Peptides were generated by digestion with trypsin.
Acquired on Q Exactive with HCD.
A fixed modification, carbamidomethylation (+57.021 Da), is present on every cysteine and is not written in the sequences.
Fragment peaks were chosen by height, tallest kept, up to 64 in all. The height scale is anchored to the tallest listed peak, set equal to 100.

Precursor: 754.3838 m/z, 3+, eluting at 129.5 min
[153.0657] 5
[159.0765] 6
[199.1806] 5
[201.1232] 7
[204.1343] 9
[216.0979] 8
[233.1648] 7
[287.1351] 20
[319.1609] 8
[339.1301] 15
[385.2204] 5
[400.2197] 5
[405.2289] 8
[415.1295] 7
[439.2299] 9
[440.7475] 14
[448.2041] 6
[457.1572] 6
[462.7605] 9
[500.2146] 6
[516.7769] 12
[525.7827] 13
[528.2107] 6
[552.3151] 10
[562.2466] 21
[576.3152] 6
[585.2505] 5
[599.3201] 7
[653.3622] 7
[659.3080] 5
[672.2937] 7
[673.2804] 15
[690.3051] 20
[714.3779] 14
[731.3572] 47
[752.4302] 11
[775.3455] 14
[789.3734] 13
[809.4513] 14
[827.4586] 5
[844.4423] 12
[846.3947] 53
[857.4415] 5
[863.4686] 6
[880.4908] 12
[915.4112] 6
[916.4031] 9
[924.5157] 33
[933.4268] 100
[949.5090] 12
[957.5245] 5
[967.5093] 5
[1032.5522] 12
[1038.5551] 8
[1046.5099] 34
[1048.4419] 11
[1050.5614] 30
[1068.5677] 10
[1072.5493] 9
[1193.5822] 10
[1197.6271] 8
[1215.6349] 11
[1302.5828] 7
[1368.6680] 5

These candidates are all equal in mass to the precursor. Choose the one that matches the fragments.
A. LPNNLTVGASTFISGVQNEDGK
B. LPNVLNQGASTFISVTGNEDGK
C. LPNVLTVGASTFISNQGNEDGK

A
Compare the matched b and y ions: 18 for A, 4 for B and 4 for C.

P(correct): 98%
Peak identities: 933.4268 y(9), 846.3947 y(8), 1046.5099 y(10), 1050.5614 b(11)-18, 562.2466 y(5), 690.3051 y(6), 673.2804 y(6)-17, 809.4513 b(8), 789.3734 y(7), 880.4908 b(9), 949.5090 b(10)-18, 1215.6349 b(12), 752.4302 b(7), 1068.5677 b(11), 552.3151 b(5), 1193.5822 y(11), 204.1343 y(2), 916.4031 y(9)-17, 439.2299 b(4), 319.1609 y(3), 216.0979 internal GAS, 1197.6271 b(12)-18, 672.2937 y(6)-18, 201.1232 internal TV, 653.3622 b(6), 915.4112 y(9)-18, 448.2041 y(4), 863.4686 b(9)-17
Likely interfering peptide: TGQLSQYLDNTNPLSELTHK (3+, m/z 753.71): 159.0765 b(2), 287.1351 b(3), 385.2204 y(3), 400.2197 b(4), 714.3779 y(6), 827.4586 y(7), 924.5157 y(8), 1038.5551 y(9), 1368.6680 y(12)